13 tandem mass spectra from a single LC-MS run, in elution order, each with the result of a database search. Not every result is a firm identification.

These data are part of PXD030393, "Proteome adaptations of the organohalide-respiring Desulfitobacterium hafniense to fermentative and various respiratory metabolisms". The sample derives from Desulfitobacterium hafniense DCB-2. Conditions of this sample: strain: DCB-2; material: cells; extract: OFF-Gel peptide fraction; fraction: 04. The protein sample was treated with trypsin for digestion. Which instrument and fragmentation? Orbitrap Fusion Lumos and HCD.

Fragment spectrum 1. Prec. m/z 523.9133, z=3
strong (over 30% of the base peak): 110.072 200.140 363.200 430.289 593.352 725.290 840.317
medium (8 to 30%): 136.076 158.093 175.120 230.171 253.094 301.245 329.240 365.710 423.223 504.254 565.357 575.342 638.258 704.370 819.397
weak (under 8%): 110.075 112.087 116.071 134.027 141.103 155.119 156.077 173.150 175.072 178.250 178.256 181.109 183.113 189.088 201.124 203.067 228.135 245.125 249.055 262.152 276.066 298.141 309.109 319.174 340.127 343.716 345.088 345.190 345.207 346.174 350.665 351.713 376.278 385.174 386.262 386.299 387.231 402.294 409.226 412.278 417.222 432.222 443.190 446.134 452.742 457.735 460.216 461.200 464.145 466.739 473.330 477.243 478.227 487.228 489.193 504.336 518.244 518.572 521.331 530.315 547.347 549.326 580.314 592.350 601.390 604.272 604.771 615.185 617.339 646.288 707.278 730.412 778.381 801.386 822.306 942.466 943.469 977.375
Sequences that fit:
#1 (tmt)-VTYHDSC(cam)N(deam)TSR (confidence 99%)
Share of listed intensity explained: 70%
Bonds covered: 10 of 10
Protein: 4Fe-4S ferredoxin, iron-sulfur binding (Dhaf_0257, B8G0Q6)
Protein's organism: Desulfitobacterium hafniense
Peak annotations:
110.072: imm H
112.087: imm R-NH3
136.076: imm Y
158.093: y1-NH3
175.072: internal DS-CO
175.120: y1
189.088: internal TS
203.067: internal DS
230.171: whole tag
245.125: y2-NH3
253.094: internal HD
262.152: y2
276.066: internal C(cam)N(deam)
301.245: a1
329.240: b1
340.127: internal HDS
345.190: y3-H2O
346.174: y3-NH3
363.200: y3
365.710: b4++
402.294: a2
412.278: b2-H2O
423.223: b5++
430.289: b2
457.735: b6-H2O++
460.216: y4-H2O
461.200: y4-NH3
464.145: internal SC(cam)N(deam)T
466.739: b6++
478.227: y4
489.193: y8++
565.357: a3
575.342: b3-H2O
593.352: b3
604.272: b8++
604.771: b8++ M+1
638.258: y5
707.278: y6-H2O
725.290: y6
730.412: b4
822.306: y7-H2O
840.317: y7
977.375: y8

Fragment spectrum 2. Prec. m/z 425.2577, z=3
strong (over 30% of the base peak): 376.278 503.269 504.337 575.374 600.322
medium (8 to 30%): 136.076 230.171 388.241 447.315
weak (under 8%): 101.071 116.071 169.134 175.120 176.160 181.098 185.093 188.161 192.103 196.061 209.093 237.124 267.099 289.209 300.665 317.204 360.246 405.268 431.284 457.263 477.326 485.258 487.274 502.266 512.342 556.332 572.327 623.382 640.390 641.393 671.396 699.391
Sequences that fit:
#1 (tmt)-SADPVAGAK(tmt) (confidence 99%)
Share of listed intensity explained: 75%
Bonds covered: 8 of 8
Protein: Large ribosomal subunit protein uL10 (rplJ, B8G1V2)
Protein's organism: Desulfitobacterium hafniense
Specificity: one end was not made by the enzyme
Peak annotations:
230.171: whole tag
289.209: a1
317.204: b1
360.246: a2
376.278: y1
388.241: b2
447.315: y2
485.258: b3-H2O
503.269: b3
504.337: y3
572.327: a4
575.374: y4
600.322: b4
671.396: a5
699.391: b5

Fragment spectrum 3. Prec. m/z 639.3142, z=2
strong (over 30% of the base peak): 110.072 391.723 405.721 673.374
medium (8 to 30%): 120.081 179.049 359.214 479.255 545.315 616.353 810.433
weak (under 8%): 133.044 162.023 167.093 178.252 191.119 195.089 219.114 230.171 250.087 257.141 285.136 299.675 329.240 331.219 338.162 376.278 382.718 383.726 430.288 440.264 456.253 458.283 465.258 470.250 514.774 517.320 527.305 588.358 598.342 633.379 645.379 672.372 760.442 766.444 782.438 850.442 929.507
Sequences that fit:
#1 (tmt)-EVSAGHFAAC(cam) (confidence 99%)
Share of listed intensity explained: 84%
Bonds covered: 9 of 9
Protein: Oligopeptide/dipeptide ABC transporter, ATPase subunit (Dhaf_3017, B8FZX9)
Protein's organism: Desulfitobacterium hafniense
Specificity: one end was not made by the enzyme
Peak annotations:
110.072: imm H
120.081: imm F
133.044: imm C(cam)
167.093: internal GH-CO
179.049: y1
191.119: internal FA-CO
195.089: internal GH
219.114: internal FA
230.171: whole tag
250.087: y2
257.141: internal HF-CO
285.136: internal HF
331.219: a1
359.214: b1
405.721: b6++
430.288: a2
458.283: b2
470.250: b7-H2O++
479.255: b7++
514.774: b8++
517.320: a3
527.305: b3-H2O
545.315: b3
588.358: a4
598.342: b4-H2O
616.353: b4
645.379: a5
673.374: b5
782.438: a6
810.433: b6

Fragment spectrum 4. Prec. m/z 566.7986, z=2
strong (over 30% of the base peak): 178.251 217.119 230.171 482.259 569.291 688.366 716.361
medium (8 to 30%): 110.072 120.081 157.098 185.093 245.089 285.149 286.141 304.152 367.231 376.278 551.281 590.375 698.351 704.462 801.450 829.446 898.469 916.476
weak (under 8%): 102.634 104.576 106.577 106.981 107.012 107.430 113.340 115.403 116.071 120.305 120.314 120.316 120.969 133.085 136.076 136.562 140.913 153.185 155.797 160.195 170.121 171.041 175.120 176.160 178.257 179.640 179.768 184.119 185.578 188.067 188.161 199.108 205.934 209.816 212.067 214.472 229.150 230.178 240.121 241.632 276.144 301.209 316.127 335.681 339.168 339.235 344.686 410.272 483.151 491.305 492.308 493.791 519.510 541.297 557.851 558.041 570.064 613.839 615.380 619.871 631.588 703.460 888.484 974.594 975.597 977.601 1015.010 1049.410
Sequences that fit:
#1 (tmt)-HDSFISPT (confidence 98%)
Share of listed intensity explained: 63%
Bonds covered: 6 of 7
Protein: Glutamine synthetase catalytic region (Dhaf_1327, B8G265)
Protein's organism: Desulfitobacterium hafniense
Specificity: one end was not made by the enzyme
Peak annotations:
110.072: imm H
120.081: imm F
157.098: internal SP-CO
185.093: internal SP
199.108: y2-H2O
217.119: y2
230.171: whole tag
286.141: y3-H2O
304.152: y3
339.235: a1
367.231: b1
482.259: b2
541.297: a3
551.281: b3-H2O
569.291: b3
688.366: a4
698.351: b4-H2O
716.361: b4
801.450: a5
829.446: b5
888.484: a6
898.469: b6-H2O
916.476: b6

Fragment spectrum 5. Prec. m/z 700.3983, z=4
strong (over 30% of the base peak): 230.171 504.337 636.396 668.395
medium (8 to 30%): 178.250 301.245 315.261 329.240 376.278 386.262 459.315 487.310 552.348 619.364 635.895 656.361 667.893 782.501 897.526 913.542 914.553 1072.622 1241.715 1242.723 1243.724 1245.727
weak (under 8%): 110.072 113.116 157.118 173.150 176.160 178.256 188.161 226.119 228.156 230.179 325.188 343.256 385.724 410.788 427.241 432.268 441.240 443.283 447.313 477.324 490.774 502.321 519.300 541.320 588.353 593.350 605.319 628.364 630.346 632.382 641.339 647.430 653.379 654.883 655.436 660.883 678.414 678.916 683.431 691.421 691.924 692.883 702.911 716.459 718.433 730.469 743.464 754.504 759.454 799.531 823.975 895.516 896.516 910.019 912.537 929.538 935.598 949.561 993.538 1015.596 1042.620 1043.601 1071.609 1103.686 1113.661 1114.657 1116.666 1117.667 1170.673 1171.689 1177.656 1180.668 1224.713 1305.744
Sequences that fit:
#1 (tmt)-TTSHPQVTAELVSDPADSK(tmt)K(tmt) (confidence 90%)
Share of listed intensity explained: 15%
Bonds covered: 13 of 19
Protein: Putative cell wall binding repeat 2-containing protein (Dhaf_4483, B8FWI6)
Protein's organism: Desulfitobacterium hafniense
Specificity: one end was not made by the enzyme
Peak annotations:
110.072: imm H
230.171: whole tag
376.278: y1
410.788: y3++
432.268: b2
441.240: b6++
490.774: b7++
519.300: b3
552.348: y6++
628.364: a4
641.339: b10++
653.379: y8++
656.361: b4
702.911: y9++
759.454: y10++
823.975: y11++
910.019: y13++
935.598: y4
1103.686: y6
1305.744: y8

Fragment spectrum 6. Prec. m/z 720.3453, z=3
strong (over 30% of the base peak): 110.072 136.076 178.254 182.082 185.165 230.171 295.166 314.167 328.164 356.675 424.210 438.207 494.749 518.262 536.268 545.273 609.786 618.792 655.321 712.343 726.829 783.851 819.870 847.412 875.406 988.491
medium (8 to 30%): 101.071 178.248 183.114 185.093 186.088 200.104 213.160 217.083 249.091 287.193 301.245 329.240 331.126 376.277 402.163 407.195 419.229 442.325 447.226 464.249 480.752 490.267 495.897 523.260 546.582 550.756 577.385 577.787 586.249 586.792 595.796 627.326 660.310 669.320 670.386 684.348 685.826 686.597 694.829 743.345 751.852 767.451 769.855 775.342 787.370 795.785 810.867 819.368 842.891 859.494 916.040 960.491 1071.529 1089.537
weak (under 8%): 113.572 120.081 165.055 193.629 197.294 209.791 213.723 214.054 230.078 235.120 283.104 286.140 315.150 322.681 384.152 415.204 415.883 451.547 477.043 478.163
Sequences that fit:
#1 (tmt)-GC(cam)AHGYLTM(ox)TDNAQVLY (confidence 99%)
Share of listed intensity explained: 67%
Bonds covered: 15 of 16
Protein: dTDP-4-dehydrorhamnose 3,5-epimerase (Dhaf_4171, B8FTT7)
Protein's organism: Desulfitobacterium hafniense
Specificity: one end was not made by the enzyme
Peak annotations:
101.071: imm Q
110.072: imm H
136.076: imm Y
182.082: y1
185.165: internal VL-CO
186.088: internal NA
200.104: internal AQ
213.160: internal VL
217.083: internal TD
230.078: internal DN
230.171: whole tag
249.091: internal TM(ox)
287.193: b1
295.166: y2
328.164: b4++
331.126: internal TDN
356.675: b5++
402.163: internal TDNA
419.229: a2
438.207: b6++
447.226: b2
478.163: internal M(ox)TDN
490.267: a3
494.749: b7++
518.262: b3
536.268: b8-H2O++
545.273: b8++
609.786: b9-H2O++
618.792: b9++
627.326: a4
655.321: b4
660.310: b10-H2O++
669.320: b10++
684.348: a5
712.343: b5
726.829: b11++
775.342: b12-NH3++
783.851: b12++
819.368: b13++
819.870: b13++ M+1
847.412: a6
875.406: b6
960.491: a7
988.491: b7
1071.529: b8-H2O
1089.537: b8

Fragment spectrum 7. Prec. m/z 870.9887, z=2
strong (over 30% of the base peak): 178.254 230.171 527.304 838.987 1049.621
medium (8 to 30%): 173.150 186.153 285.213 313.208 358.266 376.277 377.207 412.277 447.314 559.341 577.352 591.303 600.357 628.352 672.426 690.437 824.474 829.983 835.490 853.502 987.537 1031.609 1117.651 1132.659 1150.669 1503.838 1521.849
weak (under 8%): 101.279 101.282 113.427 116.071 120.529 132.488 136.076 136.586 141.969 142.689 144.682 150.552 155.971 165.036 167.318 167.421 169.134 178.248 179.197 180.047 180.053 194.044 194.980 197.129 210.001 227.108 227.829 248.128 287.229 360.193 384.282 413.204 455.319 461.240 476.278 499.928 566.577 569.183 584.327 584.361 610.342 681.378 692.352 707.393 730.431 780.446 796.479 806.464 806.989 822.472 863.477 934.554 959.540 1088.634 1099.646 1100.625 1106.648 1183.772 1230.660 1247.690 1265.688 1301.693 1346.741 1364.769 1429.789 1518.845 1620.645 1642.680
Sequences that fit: not identified

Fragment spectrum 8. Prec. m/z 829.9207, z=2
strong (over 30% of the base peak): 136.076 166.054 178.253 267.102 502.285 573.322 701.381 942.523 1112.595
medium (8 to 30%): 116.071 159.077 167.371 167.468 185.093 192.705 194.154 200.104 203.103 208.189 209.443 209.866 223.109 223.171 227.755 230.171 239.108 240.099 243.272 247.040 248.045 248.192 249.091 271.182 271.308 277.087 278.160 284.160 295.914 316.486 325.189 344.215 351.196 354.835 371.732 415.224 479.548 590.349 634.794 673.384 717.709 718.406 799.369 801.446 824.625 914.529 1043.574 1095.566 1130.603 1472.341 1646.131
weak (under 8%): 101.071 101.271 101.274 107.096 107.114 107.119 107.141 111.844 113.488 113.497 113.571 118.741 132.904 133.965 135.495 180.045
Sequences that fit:
#1 (tmt)-NGTAQQLTSYVTM(ox) (confidence 99%)
Share of listed intensity explained: 50%
Bonds covered: 9 of 12
Protein: 4Fe-4S ferredoxin-type domain-containing protein (Dhaf_3083, B8G045)
Protein's organism: Desulfitobacterium hafniense
Specificity: one end was not made by the enzyme
Peak annotations:
101.071: imm Q
136.076: imm Y
159.077: internal GT
166.054: y1
200.104: internal AQ
203.103: y2-CH4SO
230.171: whole tag
249.091: y2-H2O
267.102: y2
344.215: b1
502.285: b3
573.322: b4
673.384: a5
701.381: b5
914.529: a7
942.523: b7
1043.574: b8
1112.595: b9-H2O
1130.603: b9

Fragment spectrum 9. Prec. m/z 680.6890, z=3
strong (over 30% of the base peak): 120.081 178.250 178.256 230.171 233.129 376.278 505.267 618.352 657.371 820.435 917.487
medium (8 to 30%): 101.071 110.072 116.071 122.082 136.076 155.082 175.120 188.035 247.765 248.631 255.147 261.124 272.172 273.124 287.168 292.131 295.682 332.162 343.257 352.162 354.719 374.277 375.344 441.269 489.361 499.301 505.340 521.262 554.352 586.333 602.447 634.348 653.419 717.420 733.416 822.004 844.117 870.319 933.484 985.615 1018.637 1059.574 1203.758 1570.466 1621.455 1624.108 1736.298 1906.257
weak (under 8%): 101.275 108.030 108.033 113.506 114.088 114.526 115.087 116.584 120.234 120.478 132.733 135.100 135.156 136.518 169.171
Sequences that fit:
#1 (tmt)-M(diox)QIVFQDPYASLNPR (confidence 90%)
Share of listed intensity explained: 35%
Bonds covered: 10 of 14
Protein: Oligopeptide/dipeptide ABC transporter, ATPase subunit (Dhaf_3017, B8FZX9)
Protein's organism: Desulfitobacterium hafniense
Peak annotations:
101.071: imm Q
120.081: imm F
136.076: imm Y
175.120: y1
230.171: whole tag
255.147: y2-NH3
272.172: y2
332.162: internal PYA
499.301: y4
521.262: b2
586.333: y5
634.348: b3
657.371: y6
733.416: b4
820.435: y7
917.487: y8

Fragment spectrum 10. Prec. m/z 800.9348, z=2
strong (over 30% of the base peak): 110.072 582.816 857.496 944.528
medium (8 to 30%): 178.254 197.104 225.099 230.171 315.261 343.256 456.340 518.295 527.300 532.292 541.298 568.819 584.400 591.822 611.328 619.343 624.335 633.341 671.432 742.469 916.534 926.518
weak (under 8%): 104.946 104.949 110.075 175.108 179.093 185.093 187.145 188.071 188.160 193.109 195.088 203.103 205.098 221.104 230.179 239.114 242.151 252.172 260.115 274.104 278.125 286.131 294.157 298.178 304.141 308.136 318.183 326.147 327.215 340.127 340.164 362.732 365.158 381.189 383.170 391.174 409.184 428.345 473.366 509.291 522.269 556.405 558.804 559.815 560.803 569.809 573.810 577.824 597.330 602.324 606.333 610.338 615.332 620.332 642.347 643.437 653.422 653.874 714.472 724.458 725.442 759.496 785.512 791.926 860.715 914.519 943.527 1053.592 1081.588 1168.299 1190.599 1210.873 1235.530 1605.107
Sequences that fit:
#1 (tmt)-ILQSADSHTTIW (confidence 99%)
Share of listed intensity explained: 73%
Bonds covered: 11 of 11
Protein: Aspartokinase (Dhaf_3659, B8FQY9)
Protein's organism: Desulfitobacterium hafniense
Specificity: one end was not made by the enzyme
Peak annotations:
110.072: imm H
175.108: internal TT-CO
185.093: internal TT-H2O
197.104: internal SH-CO
203.103: internal TT
205.098: y1
221.104: internal HT-H2O
225.099: internal SH
230.171: whole tag
239.114: internal HT
242.151: internal LQ
274.104: internal SAD
308.136: internal SHT-H2O
315.261: a1
318.183: y2
326.147: internal SHT
340.127: internal DSH
340.164: internal HTT
343.256: b1
428.345: a2
456.340: b2
532.292: b8-H2O++
541.298: b8++
556.405: a3
582.816: b9-H2O++
584.400: b3
591.822: b9++
633.341: b10-H2O++
642.347: b10++
643.437: a4
653.422: b4-H2O
671.432: b4
714.472: a5
724.458: b5-H2O
725.442: b5-NH3
742.469: b5
791.926: p-H2O++
857.496: b6
916.534: a7
926.518: b7-H2O
944.528: b7
1053.592: a8
1081.588: b8

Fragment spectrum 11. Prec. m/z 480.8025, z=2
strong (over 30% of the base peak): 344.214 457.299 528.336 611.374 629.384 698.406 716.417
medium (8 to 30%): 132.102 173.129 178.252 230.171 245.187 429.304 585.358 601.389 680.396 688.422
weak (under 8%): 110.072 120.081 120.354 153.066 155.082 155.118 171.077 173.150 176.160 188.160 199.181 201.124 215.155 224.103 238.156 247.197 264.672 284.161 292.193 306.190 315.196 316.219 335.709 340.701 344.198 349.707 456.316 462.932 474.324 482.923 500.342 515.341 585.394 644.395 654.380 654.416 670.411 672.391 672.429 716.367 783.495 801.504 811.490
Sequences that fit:
#1 (tmt)-NLATSLL (confidence 99%)
Share of listed intensity explained: 80%
Bonds covered: 6 of 6
Protein: Large ribosomal subunit protein bL17 (rplQ, B8G1Z5)
Protein's organism: Desulfitobacterium hafniense
Specificity: one end was not made by the enzyme
Peak annotations:
132.102: y1
173.129: internal SL-CO
201.124: internal SL
230.171: whole tag
245.187: y2
316.219: a1
344.214: b1
429.304: a2
457.299: b2
500.342: a3
528.336: b3
601.389: a4
611.374: b4-H2O
629.384: b4
688.422: a5
698.406: b5-H2O
716.417: b5
811.490: b6-H2O

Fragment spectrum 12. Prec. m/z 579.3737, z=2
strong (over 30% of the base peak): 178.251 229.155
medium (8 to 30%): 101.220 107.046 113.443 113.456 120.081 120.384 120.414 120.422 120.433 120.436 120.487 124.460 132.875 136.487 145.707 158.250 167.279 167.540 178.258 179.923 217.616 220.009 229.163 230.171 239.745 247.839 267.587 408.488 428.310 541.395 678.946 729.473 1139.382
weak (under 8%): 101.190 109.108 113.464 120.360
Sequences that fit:
#1 (tmt)-VVITSISPL (confidence 98%)
Share of listed intensity explained: 24%
Bonds covered: 4 of 8
Protein: Periplasmic solute binding protein (Dhaf_2998, B8FYU8)
Protein's organism: Desulfitobacterium hafniense
Specificity: one end was not made by the enzyme
Peak annotations:
229.155: y2
230.171: whole tag
428.310: b2
541.395: b3
729.473: b5

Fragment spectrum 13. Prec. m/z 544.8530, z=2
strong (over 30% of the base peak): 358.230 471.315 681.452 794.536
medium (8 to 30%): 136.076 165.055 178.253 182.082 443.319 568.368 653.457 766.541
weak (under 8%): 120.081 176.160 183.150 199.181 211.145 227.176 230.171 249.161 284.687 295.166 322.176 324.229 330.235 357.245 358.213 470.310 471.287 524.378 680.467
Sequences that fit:
#1 (tmt)-QLPLLLY (confidence 99%)
Share of listed intensity explained: 90%
Bonds covered: 6 of 6
Protein: Proline--tRNA ligase (proS, B8FR28)
Protein's organism: Desulfitobacterium hafniense
Specificity: one end was not made by the enzyme
Peak annotations:
136.076: imm Y
182.082: y1
183.150: internal LP-CO
199.181: internal LL-CO
211.145: internal LP
227.176: internal LL
230.171: whole tag
295.166: y2
324.229: internal LPL
330.235: a1
358.230: b1
443.319: a2
471.315: b2
568.368: b3
653.457: a4
681.452: b4
766.541: a5
794.536: b5